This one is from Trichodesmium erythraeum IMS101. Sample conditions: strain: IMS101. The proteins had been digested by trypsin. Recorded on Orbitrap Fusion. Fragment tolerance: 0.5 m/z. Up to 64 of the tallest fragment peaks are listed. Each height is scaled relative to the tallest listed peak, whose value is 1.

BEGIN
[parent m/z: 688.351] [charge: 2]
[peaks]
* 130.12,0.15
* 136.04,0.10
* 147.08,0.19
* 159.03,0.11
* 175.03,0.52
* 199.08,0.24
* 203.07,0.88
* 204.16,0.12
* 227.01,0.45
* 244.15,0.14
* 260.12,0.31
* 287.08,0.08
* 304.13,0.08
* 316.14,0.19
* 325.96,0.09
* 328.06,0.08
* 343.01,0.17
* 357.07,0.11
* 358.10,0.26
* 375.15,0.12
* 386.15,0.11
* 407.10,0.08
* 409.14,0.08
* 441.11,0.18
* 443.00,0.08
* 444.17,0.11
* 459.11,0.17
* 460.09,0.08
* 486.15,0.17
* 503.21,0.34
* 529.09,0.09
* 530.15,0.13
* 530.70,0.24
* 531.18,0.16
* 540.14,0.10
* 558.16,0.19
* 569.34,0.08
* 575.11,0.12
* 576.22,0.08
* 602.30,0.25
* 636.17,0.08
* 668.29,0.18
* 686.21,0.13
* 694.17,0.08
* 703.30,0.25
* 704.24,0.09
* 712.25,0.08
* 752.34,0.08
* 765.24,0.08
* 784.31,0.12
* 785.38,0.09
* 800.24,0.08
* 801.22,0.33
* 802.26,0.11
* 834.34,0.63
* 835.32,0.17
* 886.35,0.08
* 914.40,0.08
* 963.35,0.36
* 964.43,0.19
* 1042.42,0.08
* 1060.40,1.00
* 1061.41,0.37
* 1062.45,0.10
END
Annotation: [(147.08, "y1"), (260.12, "y2"), (375.15, "y3"), (503.21, "y4"), (602.30, "y5"), (703.30, "y6"), (834.34, "y7"), (963.35, "y8"), (1060.40, "y9"), (530.70, "y9^2"), (203.07, "b2"), (316.14, "b3"), (358.10, "y3-17"), (486.15, "y4-17"), (1042.42, "y9-18"), (175.03, "a2"), (704.24, "y6 isotope"), (835.32, "y7 isotope"), (964.43, "y8 isotope"), (1061.41, "y9 isotope")]
Match: MAIPEMTVQDLK - confident
Chemical formula: C59H102N14O19S2 | Calculated monoisotopic mass: 1374.6887 Da | Matched intensity: 55% | Cleavages seen: 10 of 11 | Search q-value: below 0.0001 | Order taken from the database: M1-A2